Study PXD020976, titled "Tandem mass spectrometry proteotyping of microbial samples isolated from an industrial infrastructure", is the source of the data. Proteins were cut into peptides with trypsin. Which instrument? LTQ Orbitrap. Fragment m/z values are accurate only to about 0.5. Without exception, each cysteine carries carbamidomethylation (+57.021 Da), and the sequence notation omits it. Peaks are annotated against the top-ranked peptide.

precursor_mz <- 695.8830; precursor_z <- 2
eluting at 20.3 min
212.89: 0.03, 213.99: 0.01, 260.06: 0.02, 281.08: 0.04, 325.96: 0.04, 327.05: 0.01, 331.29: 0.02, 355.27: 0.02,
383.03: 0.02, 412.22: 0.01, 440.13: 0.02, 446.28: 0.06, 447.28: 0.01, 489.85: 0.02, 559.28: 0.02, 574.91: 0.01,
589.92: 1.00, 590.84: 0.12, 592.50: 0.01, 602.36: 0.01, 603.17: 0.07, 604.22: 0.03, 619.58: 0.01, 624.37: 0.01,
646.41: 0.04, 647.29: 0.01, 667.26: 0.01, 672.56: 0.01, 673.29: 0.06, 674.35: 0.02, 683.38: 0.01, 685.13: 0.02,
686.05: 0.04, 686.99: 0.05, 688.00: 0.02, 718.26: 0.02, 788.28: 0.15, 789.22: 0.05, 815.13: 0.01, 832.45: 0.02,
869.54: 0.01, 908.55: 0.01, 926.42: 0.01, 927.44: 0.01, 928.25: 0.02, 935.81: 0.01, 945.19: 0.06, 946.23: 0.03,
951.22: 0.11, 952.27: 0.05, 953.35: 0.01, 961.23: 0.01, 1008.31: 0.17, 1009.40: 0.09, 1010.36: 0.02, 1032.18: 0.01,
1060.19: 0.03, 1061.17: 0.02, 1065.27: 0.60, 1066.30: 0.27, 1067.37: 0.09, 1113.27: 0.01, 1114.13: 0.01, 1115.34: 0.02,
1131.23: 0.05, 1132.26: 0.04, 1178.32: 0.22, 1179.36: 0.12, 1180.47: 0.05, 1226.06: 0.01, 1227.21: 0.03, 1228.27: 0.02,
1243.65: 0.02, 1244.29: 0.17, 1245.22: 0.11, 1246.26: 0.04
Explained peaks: 446.28 (y4), 673.29 (y6), 788.28 (y7), 951.22 (y8), 1008.31 (y9), 1065.27 (y10), 1178.32 (y11), 589.92 (y11++), 646.41 (y12++), 212.89 (b2), 325.96 (b3), 383.03 (b4), 440.13 (b5), 603.17 (b6), 718.26 (b7), 945.19 (b9), 1060.19 (b10), 1131.23 (b11), 1244.29 (b12), 928.25 (b9-NH3), 447.28 (y4 M+1), 604.22 (b6 M+1), 674.35 (y6 M+1), 789.22 (y7 M+1), 946.23 (b9 M+1), 952.27 (y8 M+1), 1009.40 (y9 M+1), 1061.17 (b10 M+1), 1066.30 (y10 M+1), 1132.26 (b11 M+1), 1179.36 (y11 M+1), 1245.22 (b12 M+1)
First choice: VLIGGYDNIDAIK (prob. 99%)
Modifications: none | Mass error: +0.8 ppm | Matched intensity: 80% | Bonds covered: 11 of 12 | Observed mass: 1389.751 Da | Order not shown by the fragments: N8-I9